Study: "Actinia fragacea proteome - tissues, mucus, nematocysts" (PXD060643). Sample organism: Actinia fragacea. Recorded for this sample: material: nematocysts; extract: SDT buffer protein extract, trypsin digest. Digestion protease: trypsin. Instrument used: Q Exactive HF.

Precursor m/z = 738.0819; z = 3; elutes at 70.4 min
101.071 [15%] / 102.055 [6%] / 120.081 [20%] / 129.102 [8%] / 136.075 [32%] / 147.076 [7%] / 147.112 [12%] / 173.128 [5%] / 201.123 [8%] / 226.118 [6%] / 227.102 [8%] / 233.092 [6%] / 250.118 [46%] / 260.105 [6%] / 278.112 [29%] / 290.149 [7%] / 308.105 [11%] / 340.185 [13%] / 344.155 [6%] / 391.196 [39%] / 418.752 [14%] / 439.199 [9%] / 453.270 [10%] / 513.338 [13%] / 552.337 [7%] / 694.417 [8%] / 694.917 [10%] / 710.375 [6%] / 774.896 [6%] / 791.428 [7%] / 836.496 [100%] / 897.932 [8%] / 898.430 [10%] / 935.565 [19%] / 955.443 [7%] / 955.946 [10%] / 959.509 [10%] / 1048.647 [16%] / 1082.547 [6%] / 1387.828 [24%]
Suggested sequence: NYLVATYPEIIVPPLPEKR (0.90)
Modified residues: none
Elemental formula: C105H166N24O28
Calculated monoisotopic mass: 2211.2303 Da
Explained intensity: 66%
Cleavages seen: 6 of 18
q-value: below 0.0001
Protein match: Sorting nexin-4-like (LOC116301336, A0A6P8II71)
Residues: 81-99
Precursor neutral mass: 2211.224 Da
Residues the ladder does not order: N1-Y2, V4-Y7, P8-I10, P13-R19
Fragment assignments: 102.055 [imm(E)] | 136.075 [imm(Y)] | 227.102 [int(PE)] | 250.118 [a2] | 260.105 [b2-H2O] | 278.112 [b2] | 340.185 [int(PEI)] | 391.196 [b3] | 418.752 [y7++] | 453.270 [int(PEII)] | 552.337 [int(PEIIV)] | 694.417 [y12++] | 694.917 [y12++ 13C] | 836.496 [y7] | 935.565 [y8] | 1048.647 [y9] | 1387.828 [y12]